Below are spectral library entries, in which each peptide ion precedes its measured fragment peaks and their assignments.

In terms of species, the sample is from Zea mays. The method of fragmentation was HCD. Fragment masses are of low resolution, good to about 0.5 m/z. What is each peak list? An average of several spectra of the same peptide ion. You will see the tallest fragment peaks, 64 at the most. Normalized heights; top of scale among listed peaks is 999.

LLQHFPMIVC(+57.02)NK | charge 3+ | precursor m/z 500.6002
199.18 801 a2
227.14 266 b2
238.14 72
243.09 218 y2-H2O
261.08 577 y2
275.05 228
342.11 279
421.12 999 y3
520.19 969 y4
521.20 268 y4 M+1
527.23 120
573.38 209 y9++
584.31 185
594.30 92
633.28 604 y5
639.28 601 b5
640.30 255 b5 M+1
651.33 78
677.27 131 b11++
764.31 247 y6
862.37 396
867.42 268 b7
868.40 173 b7 M+1
882.48 179
1008.43 265 y8
1009.42 179 y8 M+1
Confidence: 99%

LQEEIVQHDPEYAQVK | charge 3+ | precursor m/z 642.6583
136.02 121 imm(Y)
243.15 66
356.27 51 y3-H2O
372.26 131
381.22 81
446.37 34
483.28 94 b4-NH3
500.33 59 b4
582.47 50
599.14 384 y10-H2O++ or y15-H2O+++
599.97 98
607.16 54
608.35 234
648.63 36 y11-H2O++
688.43 73
704.45 71
737.45 56 y6
775.57 35
833.77 179
834.56 999 y7
835.53 277 y7 M+1
843.20 534 y14++
898.63 320
940.55 58
949.55 254 y8
950.54 107 y8 M+1
1086.61 312 y9
1087.59 134 y9 M+1
1196.66 39 y10-H2O
1197.65 102 y10-NH3
1214.68 95 y10
1215.65 35 y10 M+1
1311.67 52
1313.72 69 y11
1314.69 37 y11 M+1
1439.74 50
Confidence: 99%

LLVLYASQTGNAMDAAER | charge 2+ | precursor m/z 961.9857
147.18 263
187.14 181
199.19 571 a2
227.22 925 b2
235.18 386
326.34 702 b3
357.21 259 y3-H2O
387.21 171
397.30 278
446.29 770 y4
458.29 181
460.34 134
461.37 230
489.38 219
540.41 164
561.41 257 y5
720.49 250
833.55 229
877.59 200 y8
934.51 702 y9
935.50 426 y9 M+1
986.65 137
1036.57 467
1062.61 382
1079.66 343
1147.50 131
1178.71 287
1233.64 128 y12-NH3
1250.62 911 y12
1251.60 486 y12 M+1
1304.76 165
1321.68 999 y13
1412.85 668
1414.89 246
1438.85 242
1484.73 576 y14
Confidence: 99%